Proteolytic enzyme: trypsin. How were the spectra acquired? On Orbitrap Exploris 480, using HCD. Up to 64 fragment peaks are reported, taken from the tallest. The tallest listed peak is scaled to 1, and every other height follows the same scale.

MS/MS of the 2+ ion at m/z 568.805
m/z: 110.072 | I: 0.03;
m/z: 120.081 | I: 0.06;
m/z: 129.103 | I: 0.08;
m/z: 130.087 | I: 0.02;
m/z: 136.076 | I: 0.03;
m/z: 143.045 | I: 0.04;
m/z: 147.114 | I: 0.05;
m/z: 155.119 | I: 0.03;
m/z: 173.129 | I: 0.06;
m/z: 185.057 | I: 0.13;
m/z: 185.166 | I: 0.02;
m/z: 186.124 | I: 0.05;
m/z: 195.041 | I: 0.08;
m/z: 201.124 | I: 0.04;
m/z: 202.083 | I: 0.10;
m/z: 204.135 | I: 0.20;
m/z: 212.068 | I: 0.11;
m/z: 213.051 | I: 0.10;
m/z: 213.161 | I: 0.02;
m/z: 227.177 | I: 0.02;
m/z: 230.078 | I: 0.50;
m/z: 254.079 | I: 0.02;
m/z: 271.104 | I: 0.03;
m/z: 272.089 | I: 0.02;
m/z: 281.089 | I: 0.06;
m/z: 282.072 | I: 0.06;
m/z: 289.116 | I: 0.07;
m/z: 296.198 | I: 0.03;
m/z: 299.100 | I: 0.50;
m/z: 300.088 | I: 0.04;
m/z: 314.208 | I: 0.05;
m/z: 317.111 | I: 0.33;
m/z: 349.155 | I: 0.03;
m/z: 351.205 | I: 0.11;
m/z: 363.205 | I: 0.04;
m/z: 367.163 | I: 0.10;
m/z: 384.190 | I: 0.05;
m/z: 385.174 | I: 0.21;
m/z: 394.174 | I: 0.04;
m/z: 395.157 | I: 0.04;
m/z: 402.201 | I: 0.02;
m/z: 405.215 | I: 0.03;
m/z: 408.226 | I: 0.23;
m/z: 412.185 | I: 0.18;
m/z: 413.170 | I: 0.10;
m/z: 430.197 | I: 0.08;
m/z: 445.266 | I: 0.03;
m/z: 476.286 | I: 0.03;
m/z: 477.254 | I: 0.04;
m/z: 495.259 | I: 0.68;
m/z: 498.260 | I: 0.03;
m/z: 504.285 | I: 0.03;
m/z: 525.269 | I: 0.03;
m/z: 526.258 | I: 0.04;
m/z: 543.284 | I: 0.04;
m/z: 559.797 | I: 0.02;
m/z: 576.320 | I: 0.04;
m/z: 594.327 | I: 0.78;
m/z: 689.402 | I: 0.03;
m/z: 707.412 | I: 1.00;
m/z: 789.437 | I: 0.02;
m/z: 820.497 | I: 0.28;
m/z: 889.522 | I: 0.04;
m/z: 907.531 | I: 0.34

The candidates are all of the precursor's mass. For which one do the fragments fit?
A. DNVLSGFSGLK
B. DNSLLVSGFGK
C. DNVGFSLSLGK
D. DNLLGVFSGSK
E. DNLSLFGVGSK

(B)
Matched b and y ions by option: 3 for A, 13 for B, 4 for C, 4 for D and 7 for E.

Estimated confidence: very high
Matched peaks:
| m/z | ion |
|---|---|
| 120.081 | Imm-F |
| 129.103 | y(1)-H2O |
| 130.087 | y(1)-NH3 |
| 147.114 | y(1) |
| 173.129 | int SL-CO |
| 185.166 | int LV-CO |
| 186.124 | y(2)-H2O |
| 201.124 | int SL |
| 202.083 | a(2) |
| 204.135 | y(2) |
| 212.068 | b(2)-H2O |
| 213.051 | b(2)-NH3 |
| 213.161 | int LV |
| 227.177 | int LL |
| 230.078 | b(2) |
| 289.116 | a(3) |
| 296.198 | int SLL-H2O |
| 299.100 | b(3)-H2O |
| 314.208 | int SLL |
| 317.111 | b(3) |
| 349.155 | int SGFG |
| 351.205 | y(3) |
| 402.201 | a(4) |
| 408.226 | y(4) |
| 412.185 | b(4)-H2O |
| 413.170 | b(4)-NH3 |
| 430.197 | b(4) |
| 445.266 | y(9)-H2O++ |
| 495.259 | y(5) |
| 525.269 | b(5)-H2O |
| 526.258 | b(5)-NH3 |
| 543.284 | b(5) |
| 559.797 | p-H2O++ |
| 576.320 | y(6)-H2O |
| 594.327 | y(6) |
| 689.402 | y(7)-H2O |
| 707.412 | y(7) |
| 820.497 | y(8) |
| 889.522 | y(9)-H2O |
| 907.531 | y(9) |